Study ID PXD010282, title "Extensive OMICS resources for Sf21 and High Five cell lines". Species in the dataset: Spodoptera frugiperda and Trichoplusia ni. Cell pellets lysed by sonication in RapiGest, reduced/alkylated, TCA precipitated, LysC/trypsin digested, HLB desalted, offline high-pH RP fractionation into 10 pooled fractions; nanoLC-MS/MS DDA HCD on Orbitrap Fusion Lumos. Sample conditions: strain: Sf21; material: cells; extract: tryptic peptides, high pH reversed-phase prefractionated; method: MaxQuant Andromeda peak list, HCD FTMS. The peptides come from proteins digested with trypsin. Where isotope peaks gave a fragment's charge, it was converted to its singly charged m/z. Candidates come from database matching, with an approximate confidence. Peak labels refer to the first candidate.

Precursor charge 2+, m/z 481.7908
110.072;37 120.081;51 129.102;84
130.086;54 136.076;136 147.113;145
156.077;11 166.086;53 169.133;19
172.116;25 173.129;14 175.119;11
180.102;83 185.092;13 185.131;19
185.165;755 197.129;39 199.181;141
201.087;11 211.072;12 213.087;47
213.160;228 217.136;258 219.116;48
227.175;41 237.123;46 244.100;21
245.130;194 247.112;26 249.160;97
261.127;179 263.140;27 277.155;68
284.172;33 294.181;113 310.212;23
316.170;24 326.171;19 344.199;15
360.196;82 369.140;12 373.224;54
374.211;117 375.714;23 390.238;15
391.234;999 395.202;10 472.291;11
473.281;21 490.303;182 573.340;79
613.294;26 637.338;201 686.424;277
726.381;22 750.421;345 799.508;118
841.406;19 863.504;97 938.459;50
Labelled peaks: imm F 120.081; y1-H2O 129.102; y1-NH3 130.086; y1 147.113; VP-CO internal 169.133; a2 185.165; VP internal 197.129; LI-CO internal 199.181; b2 213.160; PF-CO internal 217.136; M[Oxidation]V-CO internal 219.116; LI internal 227.175; PF internal 245.130; M[Oxidation]V internal 247.112; IM[Oxidation] internal 261.127; y2-NH3 277.155; y2 294.181; VPF internal 344.199; IM[Oxidation]V internal 360.196; y3-H2O 373.224; y3-NH3 374.211; y6 2+ 375.714; y3 391.234; y4-H2O 472.291; b4 473.281; y4 490.303; y5-CH4SO 573.340; y5 637.338; y6-CH4SO 686.424; y6 750.421; y7-CH4SO 799.508; y7 863.504
Proposed peptides:
1) VLIM[Oxidation]VPFK	99%
Molecular formula: C47H79N9O10S
Calculated mass: 961.5671 Da
Precursor mass error: -0.0 ppm
Explained intensity: 85%
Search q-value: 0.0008
Residues whose order the peaks leave open: none